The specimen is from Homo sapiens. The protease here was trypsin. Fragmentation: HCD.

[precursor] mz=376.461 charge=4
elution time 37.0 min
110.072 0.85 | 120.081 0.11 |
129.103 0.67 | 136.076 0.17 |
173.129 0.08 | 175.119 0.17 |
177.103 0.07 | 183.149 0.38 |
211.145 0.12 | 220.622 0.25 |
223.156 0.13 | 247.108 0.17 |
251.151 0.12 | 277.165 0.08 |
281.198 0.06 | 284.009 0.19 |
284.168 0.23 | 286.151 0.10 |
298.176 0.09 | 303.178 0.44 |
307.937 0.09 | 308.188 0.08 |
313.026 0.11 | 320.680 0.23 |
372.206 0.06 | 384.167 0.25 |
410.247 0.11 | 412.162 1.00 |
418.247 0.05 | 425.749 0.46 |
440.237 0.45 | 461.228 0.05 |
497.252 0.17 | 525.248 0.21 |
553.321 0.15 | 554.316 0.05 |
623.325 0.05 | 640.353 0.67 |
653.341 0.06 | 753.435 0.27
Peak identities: 175.119 y1 +R, 303.178 y2 +Q, 440.237 y3 +H, 220.622 y3^2+, 553.321 y4 +L, 277.165 y4^2+, 640.353 y5 +S, 320.680 y5^2+, 753.435 y6 +L, 425.749 y7^2+ +P, 284.168 y7^3+, 410.247 y10^3+ +HIK, 307.937 y10^4+, 412.162 b3 +(pyro)-QYH, 525.248 b4 +I, 653.341 b5 +K, 286.151 y2-17, 623.325 y5-17, 247.108 a2, 384.167 a3, 497.252 a4, 372.206 p-17^4+, 183.149 internal PL-28, 211.145 internal PL, 223.156 internal HI-28, 251.151 internal HI, 298.176 internal PLS, 110.072 imm H, 136.076 imm Y, 308.188 y10^4+ iso1
Proposed peptide: (pyro)-QYHIKPLSLHQR (almost certain)
Molecular formula: C69H107N21O17 | Calculated mass: 1501.8154 Da | Matched intensity: 84% | Bond coverage: 10 of 11 | Protein match: BBSome complex member BBS7 (BBS7, Q8IWZ6) | Position in protein: 485-496 | Organism: Homo sapiens | Precursor neutral mass: 1501.815 Da | Order taken from the database: Q1-Y2